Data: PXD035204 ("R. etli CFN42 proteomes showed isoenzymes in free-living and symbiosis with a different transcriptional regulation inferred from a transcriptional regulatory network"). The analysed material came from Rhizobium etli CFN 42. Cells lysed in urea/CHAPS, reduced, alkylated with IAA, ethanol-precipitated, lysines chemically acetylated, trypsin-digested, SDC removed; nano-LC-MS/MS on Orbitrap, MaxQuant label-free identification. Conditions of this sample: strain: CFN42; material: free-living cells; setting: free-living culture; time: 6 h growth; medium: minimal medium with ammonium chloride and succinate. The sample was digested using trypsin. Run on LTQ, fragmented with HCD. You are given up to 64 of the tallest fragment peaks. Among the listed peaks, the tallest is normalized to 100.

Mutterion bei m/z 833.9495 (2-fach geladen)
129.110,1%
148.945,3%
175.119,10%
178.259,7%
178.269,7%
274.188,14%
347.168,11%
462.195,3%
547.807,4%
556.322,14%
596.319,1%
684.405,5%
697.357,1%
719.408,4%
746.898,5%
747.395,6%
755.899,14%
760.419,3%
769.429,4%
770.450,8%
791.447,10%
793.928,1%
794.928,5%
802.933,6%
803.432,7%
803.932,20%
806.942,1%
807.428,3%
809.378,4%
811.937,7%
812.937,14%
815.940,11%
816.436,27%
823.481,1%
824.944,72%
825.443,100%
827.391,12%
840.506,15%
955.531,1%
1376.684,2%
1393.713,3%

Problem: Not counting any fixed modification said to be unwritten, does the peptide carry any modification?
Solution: No, there is none to report.

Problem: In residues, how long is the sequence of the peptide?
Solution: Number of residues: 14.

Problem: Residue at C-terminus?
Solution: The residue is arginine (R).

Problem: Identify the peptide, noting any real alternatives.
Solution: {"EITPDRDRPIAEVR": 0.99}

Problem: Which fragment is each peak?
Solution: y1 at 175.12, y2 at 274.19, y9-NH3++ at 547.81, y9++ at 556.32, y6 at 684.41, b12++ at 697.36, b13++ at 746.90, b13++ iso1 at 747.40, y13-H2O++ at 760.42, y13++ at 769.43, b7-H2O at 809.38, y7-NH3 at 823.48, precursor-H2O++ at 824.94, precursor-NH3++ at 825.44, b7 at 827.39, y7 at 840.51, y8 at 955.53, b12-NH3 at 1376.68, b12 at 1393.71